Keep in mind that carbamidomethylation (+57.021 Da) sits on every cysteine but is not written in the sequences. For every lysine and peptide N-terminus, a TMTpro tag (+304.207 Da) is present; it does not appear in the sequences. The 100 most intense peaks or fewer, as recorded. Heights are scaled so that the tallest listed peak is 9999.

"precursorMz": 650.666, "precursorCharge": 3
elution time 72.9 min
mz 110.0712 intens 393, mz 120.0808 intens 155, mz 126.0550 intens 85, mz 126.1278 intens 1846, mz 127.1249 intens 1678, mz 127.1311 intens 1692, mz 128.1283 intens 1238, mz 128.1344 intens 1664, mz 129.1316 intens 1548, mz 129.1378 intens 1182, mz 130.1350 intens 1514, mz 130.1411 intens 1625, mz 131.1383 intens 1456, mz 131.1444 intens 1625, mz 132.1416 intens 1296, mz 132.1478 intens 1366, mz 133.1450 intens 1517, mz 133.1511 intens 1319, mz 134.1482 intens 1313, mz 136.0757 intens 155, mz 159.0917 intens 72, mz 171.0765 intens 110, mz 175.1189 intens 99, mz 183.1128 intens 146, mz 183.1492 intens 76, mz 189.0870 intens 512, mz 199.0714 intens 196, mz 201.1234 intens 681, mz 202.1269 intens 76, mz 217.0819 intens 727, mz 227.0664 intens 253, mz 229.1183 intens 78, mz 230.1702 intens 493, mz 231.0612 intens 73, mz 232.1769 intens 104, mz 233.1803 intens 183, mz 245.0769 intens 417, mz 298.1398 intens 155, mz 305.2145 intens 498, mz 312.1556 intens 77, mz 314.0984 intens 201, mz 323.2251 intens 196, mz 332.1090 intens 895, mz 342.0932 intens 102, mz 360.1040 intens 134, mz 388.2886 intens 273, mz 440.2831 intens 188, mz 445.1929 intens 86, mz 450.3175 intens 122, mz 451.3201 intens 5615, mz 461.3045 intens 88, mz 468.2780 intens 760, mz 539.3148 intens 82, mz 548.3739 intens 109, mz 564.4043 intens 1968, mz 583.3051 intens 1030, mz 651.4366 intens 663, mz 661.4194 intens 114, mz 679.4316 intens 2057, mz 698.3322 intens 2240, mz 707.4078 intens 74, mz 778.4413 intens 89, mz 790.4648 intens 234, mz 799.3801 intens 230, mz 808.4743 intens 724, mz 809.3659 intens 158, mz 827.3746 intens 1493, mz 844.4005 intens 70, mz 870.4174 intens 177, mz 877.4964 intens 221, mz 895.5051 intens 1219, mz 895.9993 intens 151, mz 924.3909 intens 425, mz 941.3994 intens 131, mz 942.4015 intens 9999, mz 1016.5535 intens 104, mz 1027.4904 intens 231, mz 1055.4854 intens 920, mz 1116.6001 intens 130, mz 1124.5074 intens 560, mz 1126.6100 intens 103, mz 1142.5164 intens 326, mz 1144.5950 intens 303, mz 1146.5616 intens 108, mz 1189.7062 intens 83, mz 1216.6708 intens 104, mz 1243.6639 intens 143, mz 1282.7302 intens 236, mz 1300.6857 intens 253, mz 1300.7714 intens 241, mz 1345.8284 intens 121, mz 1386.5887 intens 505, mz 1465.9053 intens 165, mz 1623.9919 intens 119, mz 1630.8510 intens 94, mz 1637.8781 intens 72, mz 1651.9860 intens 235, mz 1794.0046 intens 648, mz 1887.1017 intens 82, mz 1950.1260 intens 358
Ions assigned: 942.4015 [b5], 451.3201 [y1], 698.3322 [b3], 679.4316 [y3], 564.4043 [y2], 126.1278 [reporter], 127.1311 [reporter], 127.1249 [reporter], 128.1344 [reporter], 130.1411 [reporter], 131.1444 [reporter], 129.1316 [reporter], 133.1450 [reporter], 130.1350 [reporter], 827.3746 [b4], 131.1383 [reporter], 132.1478 [reporter], 133.1511 [reporter], 134.1482 [reporter], 132.1416 [reporter], 128.1283 [reporter], 895.5051 [y5], 129.1378 [reporter], 583.3051 [b2], 1055.4854 [b6], 332.1090 [internal SED], 468.2780 [b1], 217.0819 [internal SE], 808.4743 [y4], 201.1234 [internal IS], 1124.5074 [b7-H2O], 189.0870 [internal SE-CO], 1386.5887 [b9], 305.2145 [intact tag], 924.3909 [b5-H2O], 245.0769 [internal DE], 1142.5164 [b7], 227.0664 [internal DE-H2O], 790.4648 [y4-H2O], 1027.4904 [a6], 799.3801 [a4], 877.4964 [y5-H2O], 314.0984 [internal SED-H2O], 199.0714 [internal SE-H2O], 440.2831 [a1], 809.3659 [b4-H2O], 136.0757 [immonium Y], 183.1128 [internal IS-H2O], 360.1040 [internal DDE], 661.4194 [y3-H2O], 342.0932 [internal DDE-H2O], 445.1929 [internal EDIS], 229.1183 [internal DI], 202.1269 [internal IS isotope], 231.0612 [internal DD]
Candidate: YDDEDISEDIK - secure, 99%
Calculated monoisotopic mass: 1948.9763 Da; Explained intensity: 88%; Bonds covered: 10 of 10; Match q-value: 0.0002; Protein match: V-type proton ATPase subunit H (Atp6v1h, A0A8I5ZWI2); Observed mass: 1948.976 Da; Stretches of unproven order: none

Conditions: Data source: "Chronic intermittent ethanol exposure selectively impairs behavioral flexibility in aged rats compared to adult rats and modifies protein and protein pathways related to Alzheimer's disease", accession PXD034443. Biological source: Rattus norvegicus. Sample details: material: hippocampus; time: young adult (8 weeks old at start); tmt mix: ethanol gavage and water gavage rats; fraction: 5. Proteolysis was carried out with trypsin. Tandem mass spectra were obtained on Q Exactive HF.